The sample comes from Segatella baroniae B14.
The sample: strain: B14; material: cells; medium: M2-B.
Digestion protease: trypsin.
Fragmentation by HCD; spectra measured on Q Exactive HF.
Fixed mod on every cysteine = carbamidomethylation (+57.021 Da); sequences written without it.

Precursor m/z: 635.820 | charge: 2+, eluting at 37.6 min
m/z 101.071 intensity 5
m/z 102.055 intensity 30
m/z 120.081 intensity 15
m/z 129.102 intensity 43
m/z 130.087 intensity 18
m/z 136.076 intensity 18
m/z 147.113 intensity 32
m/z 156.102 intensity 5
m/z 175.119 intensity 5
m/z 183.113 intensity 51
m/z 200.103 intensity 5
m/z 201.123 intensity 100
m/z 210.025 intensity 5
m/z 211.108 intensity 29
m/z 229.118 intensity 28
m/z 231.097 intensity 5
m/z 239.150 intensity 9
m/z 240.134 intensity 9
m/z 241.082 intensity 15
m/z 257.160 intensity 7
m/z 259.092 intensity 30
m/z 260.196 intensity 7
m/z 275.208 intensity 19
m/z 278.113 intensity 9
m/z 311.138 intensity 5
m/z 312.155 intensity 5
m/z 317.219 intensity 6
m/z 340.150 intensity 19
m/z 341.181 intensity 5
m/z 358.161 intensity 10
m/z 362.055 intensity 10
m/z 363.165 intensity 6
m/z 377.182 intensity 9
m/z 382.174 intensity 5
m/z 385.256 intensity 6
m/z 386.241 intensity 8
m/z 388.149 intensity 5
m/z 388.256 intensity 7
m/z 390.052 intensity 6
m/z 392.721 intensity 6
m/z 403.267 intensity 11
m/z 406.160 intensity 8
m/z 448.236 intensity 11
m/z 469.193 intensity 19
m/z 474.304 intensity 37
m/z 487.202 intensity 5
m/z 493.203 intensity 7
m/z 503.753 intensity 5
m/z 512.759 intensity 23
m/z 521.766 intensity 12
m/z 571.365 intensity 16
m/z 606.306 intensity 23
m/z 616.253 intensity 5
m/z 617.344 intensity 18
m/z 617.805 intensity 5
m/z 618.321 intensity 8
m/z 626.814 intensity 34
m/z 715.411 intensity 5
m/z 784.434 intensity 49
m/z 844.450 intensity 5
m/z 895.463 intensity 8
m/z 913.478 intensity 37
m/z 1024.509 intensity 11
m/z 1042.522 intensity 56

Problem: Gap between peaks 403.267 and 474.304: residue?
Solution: Taking the difference yields 71.037, in agreement with alanine (A), residue mass 71.037.

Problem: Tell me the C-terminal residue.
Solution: Lysine, i.e. K.

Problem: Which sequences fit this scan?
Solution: EVEEFYAQKK
Confidence: firm
Other contenders: none in contention

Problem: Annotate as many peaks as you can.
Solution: 101.071: immonium Q | 102.055: a_1+ | 120.081: immonium F | 129.102: y_1-H2O+ | 130.087: y_1-NH3+ | 136.076: immonium Y | 147.113: y_1+ | 200.103: int. AQ | 201.123: a_2+ | 211.108: b_2-H2O+ | 229.118: b_2+ | 231.097: int. EE-CO | 241.082: int. EE-H2O | 257.160: int. QK | 259.092: int. EE | 275.208: y_2+ | 311.138: int. FY | 340.150: b_3-H2O+ | 358.161: b_3+ | 363.165: int. YAQ | 382.174: int. FYA | 385.256: y_3-H2O+ | 386.241: y_3-NH3+ | 388.149: int. EEF-H2O | 392.721: y_6++ | 403.267: y_3+ | 406.160: int. EEF | 448.236: y_7-H2O++ | 469.193: b_4-H2O+ | 474.304: y_4+ | 487.202: b_4+ | 512.759: y_8-H2O++ | 521.766: y_8++ | 626.814: precursor-H2O++ | 784.434: y_6+ | 895.463: y_7-H2O+ | 913.478: y_7+ | 1024.509: y_8-H2O+ | 1042.522: y_8+

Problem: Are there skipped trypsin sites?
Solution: Yes; the enzyme missed 1, after K9.

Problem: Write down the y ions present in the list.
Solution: y1, y2, y3, y4, y6, y7 and y8.

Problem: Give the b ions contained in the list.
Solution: b2, b3 and b4.

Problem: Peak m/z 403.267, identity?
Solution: m/z 403.267 is identified as y_3+, representing the last 3 residues (QKK), charge 1+.